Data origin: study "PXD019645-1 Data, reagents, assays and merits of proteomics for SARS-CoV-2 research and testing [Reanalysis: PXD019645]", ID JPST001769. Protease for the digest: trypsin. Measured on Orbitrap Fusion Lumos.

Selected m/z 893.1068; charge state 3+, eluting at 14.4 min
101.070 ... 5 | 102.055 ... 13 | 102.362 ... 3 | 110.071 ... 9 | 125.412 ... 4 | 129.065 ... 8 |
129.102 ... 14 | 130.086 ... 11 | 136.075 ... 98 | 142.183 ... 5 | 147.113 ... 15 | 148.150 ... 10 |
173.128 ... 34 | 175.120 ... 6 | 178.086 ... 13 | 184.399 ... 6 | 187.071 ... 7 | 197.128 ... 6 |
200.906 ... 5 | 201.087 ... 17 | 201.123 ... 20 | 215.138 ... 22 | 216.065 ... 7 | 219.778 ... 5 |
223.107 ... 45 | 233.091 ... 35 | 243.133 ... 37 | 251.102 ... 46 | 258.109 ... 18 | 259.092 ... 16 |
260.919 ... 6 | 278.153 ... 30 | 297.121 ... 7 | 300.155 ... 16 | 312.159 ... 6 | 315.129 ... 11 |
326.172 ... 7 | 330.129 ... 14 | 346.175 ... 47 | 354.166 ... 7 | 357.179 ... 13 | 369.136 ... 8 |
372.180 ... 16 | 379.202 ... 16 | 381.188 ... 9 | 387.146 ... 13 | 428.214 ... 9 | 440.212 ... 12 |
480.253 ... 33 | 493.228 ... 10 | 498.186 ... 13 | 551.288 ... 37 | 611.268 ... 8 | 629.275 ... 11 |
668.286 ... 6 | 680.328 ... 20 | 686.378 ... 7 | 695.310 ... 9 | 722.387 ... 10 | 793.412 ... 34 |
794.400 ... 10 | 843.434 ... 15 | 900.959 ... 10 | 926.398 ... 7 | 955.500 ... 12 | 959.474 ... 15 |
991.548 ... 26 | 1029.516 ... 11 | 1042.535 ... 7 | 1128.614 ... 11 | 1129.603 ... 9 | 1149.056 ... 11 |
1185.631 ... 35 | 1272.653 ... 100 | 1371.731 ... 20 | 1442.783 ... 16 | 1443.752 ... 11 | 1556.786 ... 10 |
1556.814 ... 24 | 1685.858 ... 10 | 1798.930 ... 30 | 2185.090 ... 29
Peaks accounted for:
147.113: y1 +K
278.153: y2 +M
379.202: y3 +T
480.253: y4 +T
551.288: y5 +A
680.328: y6 +E
793.412: y7 +L
991.548: y9 +VV
1128.614: y10 +H
1185.631: y11 +G
1272.653: y12 +S
1371.731: y13 +V
686.378: y13^2
1442.783: y14 +A
1556.814: y15 +N
1685.858: y16 +E
843.434: y16^2
1798.930: y17 +L
2185.090: y21
251.102: b2 +YS
493.228: b4 +LE
129.102: y1-18
130.086: y1-17
955.500: y18-18^2
1149.056: y22-17^2
233.091: b2-18
346.175: b3-18
223.107: a2
101.070: internal GA-28
129.065: internal GA
173.128: internal SL-28
187.071: internal EG
201.087: internal AE
201.123: internal SL
215.138: internal LE-28
243.133: internal LE
258.109: internal EGA
259.092: internal EE
297.121: internal ENA-18
300.155: internal LEG
315.129: internal ENA
330.129: internal AEE
354.166: internal EEL-18
357.179: internal LEN
372.180: internal EEL
381.188: internal VSGH
428.214: internal LENA
102.055: imm(E)
110.071: imm(H)
136.075: imm(Y)
Shortlist: {"YSLEGAEELENAVSGHVVLEATTMK": 0.99}
Calculated mass: 2676.2953 Da | Explained intensity: 81% | Backbone bonds with an ion: 18 of 24 | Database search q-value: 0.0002 | Order taken from the database: Y1-S2, L3-E4, G5-E8